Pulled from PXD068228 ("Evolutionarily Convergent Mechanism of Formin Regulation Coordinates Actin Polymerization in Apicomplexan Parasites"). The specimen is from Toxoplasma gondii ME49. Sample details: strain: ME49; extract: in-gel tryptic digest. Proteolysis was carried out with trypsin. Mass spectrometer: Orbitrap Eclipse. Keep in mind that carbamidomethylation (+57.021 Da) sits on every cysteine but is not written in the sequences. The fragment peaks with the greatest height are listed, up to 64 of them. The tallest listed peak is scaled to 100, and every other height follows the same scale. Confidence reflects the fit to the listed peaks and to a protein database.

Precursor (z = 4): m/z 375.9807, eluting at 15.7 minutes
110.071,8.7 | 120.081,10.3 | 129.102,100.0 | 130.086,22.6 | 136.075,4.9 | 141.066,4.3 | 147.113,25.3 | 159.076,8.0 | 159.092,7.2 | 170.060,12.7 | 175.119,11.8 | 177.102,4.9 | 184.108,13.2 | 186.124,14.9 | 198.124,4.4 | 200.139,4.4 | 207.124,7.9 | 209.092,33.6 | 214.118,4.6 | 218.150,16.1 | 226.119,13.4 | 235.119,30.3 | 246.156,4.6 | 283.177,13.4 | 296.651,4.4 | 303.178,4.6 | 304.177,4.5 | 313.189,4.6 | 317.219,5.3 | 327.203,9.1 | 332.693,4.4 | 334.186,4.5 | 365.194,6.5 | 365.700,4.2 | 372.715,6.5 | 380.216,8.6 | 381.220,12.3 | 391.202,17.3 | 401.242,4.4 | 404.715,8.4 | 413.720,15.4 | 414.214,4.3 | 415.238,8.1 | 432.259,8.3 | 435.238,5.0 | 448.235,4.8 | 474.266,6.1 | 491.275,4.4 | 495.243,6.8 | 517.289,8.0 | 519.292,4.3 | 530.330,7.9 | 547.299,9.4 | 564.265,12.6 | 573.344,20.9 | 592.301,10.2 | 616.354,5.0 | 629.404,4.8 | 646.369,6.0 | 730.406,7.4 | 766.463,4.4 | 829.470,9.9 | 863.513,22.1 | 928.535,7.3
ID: INKPGKPHVNVVAK [almost certain, 99%]
Error: +0.0 ppm
Bond coverage: 8 of 13
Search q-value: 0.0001
Protein: S15 sporozoite-expressed protein (TGME49_202390, S8F9B5)
Protein positions: 307-320
Taxon: Toxoplasma gondii
Neutral mass: 1499.894 Da
Residues the ladder does not order: I1-K3, P4-K6, N10-V11
Fragment matches:
m/z 129.10: y1-H2O
m/z 147.11: y1
m/z 130.09: y1-NH3
m/z 863.51: y8
m/z 573.34: y11 2+
m/z 218.15: y2
m/z 283.18: internal KPG
m/z 547.30: internal PHVNV
m/z 110.07: immonium H
m/z 432.26: y8 2+
m/z 517.29: internal PGKPH
m/z 530.33: y5
m/z 646.37: internal PHVNVV
m/z 317.22: y3
m/z 616.35: internal PGKPHV
m/z 629.40: y6
m/z 313.19: internal VNV
m/z 334.19: internal PHV
m/z 766.46: y7
m/z 200.14: a2